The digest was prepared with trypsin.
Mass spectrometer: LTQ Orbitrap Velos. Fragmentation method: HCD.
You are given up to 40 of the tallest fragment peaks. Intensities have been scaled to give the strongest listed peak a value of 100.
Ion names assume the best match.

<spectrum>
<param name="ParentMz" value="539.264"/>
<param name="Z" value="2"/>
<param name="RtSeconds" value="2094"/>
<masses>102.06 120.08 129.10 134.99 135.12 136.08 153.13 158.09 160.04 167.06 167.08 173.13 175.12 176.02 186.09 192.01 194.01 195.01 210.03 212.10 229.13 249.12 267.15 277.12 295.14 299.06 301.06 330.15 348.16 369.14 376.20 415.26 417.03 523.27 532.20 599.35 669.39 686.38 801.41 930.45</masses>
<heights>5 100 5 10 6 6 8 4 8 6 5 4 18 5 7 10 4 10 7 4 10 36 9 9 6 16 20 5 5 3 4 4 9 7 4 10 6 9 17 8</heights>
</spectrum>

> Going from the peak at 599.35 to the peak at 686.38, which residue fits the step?
Here the gap is 87.03, a match for serine (S) with its residue mass of 87.03.

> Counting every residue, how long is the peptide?
A total of 9 residues.

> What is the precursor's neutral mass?
1076.513 Da [(m/z − 1.00728) × 2].

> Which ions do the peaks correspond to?
153.13: y1
415.26: y3
599.35: y5
686.38: y6
801.41: y7
930.45: y8
277.12: b2
135.12: y1-H2O
249.12: a2
330.15: internal-PSY-H2O
348.16: internal-PSY
102.06: E immonium
120.08: F immonium
136.08: Y immonium

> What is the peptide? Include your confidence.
{"FEDSPSYVK(+6)": "99%"}

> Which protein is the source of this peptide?
SWI/SNF-related matrix-associated actin-dependent regulator of chromatin subfamily A member 5 (Smarca5, Q91ZW3), residues 167 to 175 (shared; other genes: 1).

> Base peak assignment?
m/z 120.08 is assigned as F immonium, that is, the immonium ion of phenylalanine.

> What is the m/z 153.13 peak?
m/z 153.13 is assigned as y1, that is, the last residue (K), charge 1+.